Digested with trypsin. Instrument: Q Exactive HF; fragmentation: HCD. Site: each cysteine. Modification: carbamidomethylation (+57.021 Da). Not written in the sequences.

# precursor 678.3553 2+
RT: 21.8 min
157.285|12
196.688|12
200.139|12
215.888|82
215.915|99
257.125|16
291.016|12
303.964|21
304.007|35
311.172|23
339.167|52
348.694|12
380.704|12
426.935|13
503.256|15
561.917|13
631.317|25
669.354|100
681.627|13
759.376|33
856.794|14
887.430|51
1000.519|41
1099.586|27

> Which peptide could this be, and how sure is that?
QQVLQQQQAER (firm, 99%)

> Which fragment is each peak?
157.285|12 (unknown)
196.688|12 (unknown)
200.139|12 (unknown)
215.888|82 (unknown)
215.915|99 (unknown)
257.125|16 (b_2)
291.016|12 (unknown)
303.964|21 (unknown)
304.007|35 (unknown)
311.172|23 (unknown)
339.167|52 (b_3-NH3)
348.694|12 (unknown)
380.704|12 (unknown)
426.935|13 (unknown)
503.256|15 (y_4)
561.917|13 (unknown)
631.317|25 (y_5)
669.354|100 (prec-H2O 2+)
681.627|13 (unknown)
759.376|33 (y_6)
856.794|14 (unknown)
887.430|51 (y_7)
1000.519|41 (y_8)
1099.586|27 (y_9)

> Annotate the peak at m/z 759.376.
mz=759.376; ion=y_6; description=the last 6 residues (QQQAER), charge 1+

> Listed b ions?
b2.

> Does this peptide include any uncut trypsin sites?
No missed cleavages.

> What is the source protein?
Protein bassoon isoform X1 (bsna, A0AC58GCG4), residues 2525 to 2535.